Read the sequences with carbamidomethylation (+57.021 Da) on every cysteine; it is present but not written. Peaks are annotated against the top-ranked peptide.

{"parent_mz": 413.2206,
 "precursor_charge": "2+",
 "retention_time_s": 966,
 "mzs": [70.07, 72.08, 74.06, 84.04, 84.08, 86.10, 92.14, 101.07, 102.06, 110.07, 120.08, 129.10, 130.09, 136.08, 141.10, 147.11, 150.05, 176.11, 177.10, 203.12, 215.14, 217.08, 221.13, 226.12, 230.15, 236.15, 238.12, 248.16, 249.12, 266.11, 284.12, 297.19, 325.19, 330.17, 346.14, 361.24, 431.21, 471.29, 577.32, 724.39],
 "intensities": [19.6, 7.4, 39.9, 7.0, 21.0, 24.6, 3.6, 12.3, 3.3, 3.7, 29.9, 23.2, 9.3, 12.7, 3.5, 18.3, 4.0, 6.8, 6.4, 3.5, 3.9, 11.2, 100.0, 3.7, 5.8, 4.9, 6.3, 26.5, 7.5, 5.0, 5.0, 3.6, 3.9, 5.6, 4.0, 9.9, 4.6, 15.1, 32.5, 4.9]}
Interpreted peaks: y1 +K at 147.11 | y2 +T at 248.16 | y3 +I at 361.24 | y5 +SE at 577.32 | y6 +F at 724.39 | b2 +TF at 249.12 | y1-H2O at 129.10 | y1-NH3 at 130.09 | y2-H2O at 230.15 | a1 at 74.06 | a2 at 221.13 | int IT at 215.14 | int SE at 217.08 | int SEI at 330.17 | int SEIT at 431.21 | E-H2O immonium at 84.04 | K-NH3 immonium at 84.08 | L/I immonium at 86.10 | E immonium at 102.06 | F immonium at 120.08
Match: TFSEITK
Probability correct: 99%
Runners-up: none in contention
Modified residues: none
Calculated mass: 824.4280 Da
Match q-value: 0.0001
Neutral mass: 824.427 Da
Residues whose order the peaks leave open: S3-E4

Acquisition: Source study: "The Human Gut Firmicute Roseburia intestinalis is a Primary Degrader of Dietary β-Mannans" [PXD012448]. Source organism: Roseburia intestinalis L1-82. Proteins were proteolysed with trypsin. The fragmentation method was HCD, and the measurements were made on Q Exactive.